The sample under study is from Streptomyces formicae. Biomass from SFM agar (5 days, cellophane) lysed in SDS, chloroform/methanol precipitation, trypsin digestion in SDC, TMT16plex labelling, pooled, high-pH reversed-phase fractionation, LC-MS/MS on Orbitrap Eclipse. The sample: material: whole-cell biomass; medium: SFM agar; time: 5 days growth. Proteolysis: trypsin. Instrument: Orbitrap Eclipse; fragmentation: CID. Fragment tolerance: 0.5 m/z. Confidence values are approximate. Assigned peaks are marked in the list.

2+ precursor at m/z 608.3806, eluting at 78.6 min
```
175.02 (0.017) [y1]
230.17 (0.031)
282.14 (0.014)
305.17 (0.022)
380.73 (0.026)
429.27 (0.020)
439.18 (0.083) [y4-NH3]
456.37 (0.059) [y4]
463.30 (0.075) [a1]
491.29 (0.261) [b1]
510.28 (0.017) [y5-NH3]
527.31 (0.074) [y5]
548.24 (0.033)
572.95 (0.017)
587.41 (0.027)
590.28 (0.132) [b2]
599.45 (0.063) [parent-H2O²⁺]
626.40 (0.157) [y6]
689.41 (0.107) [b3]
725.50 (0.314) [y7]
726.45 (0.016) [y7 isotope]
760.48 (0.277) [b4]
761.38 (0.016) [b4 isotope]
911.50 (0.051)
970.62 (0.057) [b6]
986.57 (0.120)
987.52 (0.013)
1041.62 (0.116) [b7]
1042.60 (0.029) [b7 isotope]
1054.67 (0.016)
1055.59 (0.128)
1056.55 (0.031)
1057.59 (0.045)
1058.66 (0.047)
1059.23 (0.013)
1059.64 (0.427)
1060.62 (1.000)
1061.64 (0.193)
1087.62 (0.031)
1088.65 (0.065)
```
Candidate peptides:
1. [+304.2071]-WVVAPLAR (99%)
Modified residues: a TMTpro tag on the N-terminus; Molecular formula: C52[13C]7H95N13[15N]2O12; Mass error: +0.5 ppm; Explained intensity: 44%; Protein: Forsythia cell detaching factor protein (KY5_6874c, A0A291QJY9); Order not fixed by the main ion series: P5-L6